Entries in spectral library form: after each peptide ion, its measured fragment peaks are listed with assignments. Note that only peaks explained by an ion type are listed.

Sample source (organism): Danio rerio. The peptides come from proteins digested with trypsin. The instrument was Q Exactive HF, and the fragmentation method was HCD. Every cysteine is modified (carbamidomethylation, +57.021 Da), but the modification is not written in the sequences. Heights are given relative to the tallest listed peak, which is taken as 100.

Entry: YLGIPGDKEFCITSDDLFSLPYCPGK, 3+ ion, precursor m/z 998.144
120.0812 20 imm(F)
129.1026 19 y1-H2O
133.0429 6 imm(C(cam))
136.0763 30 imm(Y)
143.1180 15 internal-LG-CO
147.1130 12 y1
171.1129 9 internal-LG
183.1500 8 internal-IP-CO
187.1445 7 internal-IT-CO
197.1293 11 internal-IT-H2O
201.1230 7 internal-SL
204.1351 8 y2
211.1448 8 internal-IP
215.1396 8 internal-IT
249.1608 31 a2
261.1245 7 internal-PY
268.1659 6 internal-GIP
277.1549 39 b2
301.1880 49 y3
318.0952 5 internal-SDD
334.1771 74 b3
419.2671 50 a4
421.1549 24 internal-PYC
447.2603 14 b4
461.2166 19 y4
674.3149 6 internal-PGDKEF
721.3342 100 y6
834.4285 16 y7
921.4543 38 y8
992.4697 5 precursor-NH3+++
1036.4933 5 b18++
1068.5251 30 y9
1071.5074 8 b19-NH3++
1120.5654 6 b10
1265.0759 6 y22-NH3++
1273.5708 10 y22++
1279.6152 7 y11-NH3
1280.6190 12 b11
ID confidence: confident

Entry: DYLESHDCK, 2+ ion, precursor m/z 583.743
110.0720 49 imm(H)
129.1028 74 y1-H2O
130.0866 23 y1-NH3
136.0762 42 imm(Y)
147.1129 46 y1
251.1037 100 a2
279.0992 44 b2
307.1441 30 y2
392.1855 12 b3
422.1683 11 y3
444.6994 17 y7++
559.2283 16 y4
574.7384 19 precursor-H2O++
646.2674 39 y5
775.3008 38 y6
888.3875 52 y7
ID confidence: confident

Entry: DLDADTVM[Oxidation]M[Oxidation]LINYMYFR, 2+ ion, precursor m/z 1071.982
120.0812 20 imm(F)
136.0761 24 imm(Y)
175.1195 36 y1
201.1238 44 a2
229.1186 30 b2
322.1877 27 y2
344.1465 37 b3
415.1846 17 b4
485.2524 48 y3
613.2429 20 b6-H2O
616.2935 34 y4
631.2538 19 b6
712.3188 13 b7-H2O
730.3260 13 b7
779.3541 30 y5
893.4001 100 y6
1006.4894 58 y7
1119.5720 36 y8
1202.6100 21 y9-CH4SO
1266.6034 29 y9
1413.6333 32 y10
ID confidence: confident

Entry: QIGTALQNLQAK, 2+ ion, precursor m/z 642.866
129.1024 67 y1-H2O
130.0866 43 y1-NH3
147.1132 60 y1
214.1554 100 a2
218.1506 40 y2
225.1246 22 b2-NH3
230.1144 24 internal-GTA
242.1498 39 b2
299.1732 24 b3
383.1869 27 b4-NH3
573.3326 25 y5
633.8683 92 precursor-H2O++
684.3689 24 y6-NH3
701.3903 63 y6
814.4852 37 y7
885.5221 37 y8
1043.5852 97 y10
ID confidence: confident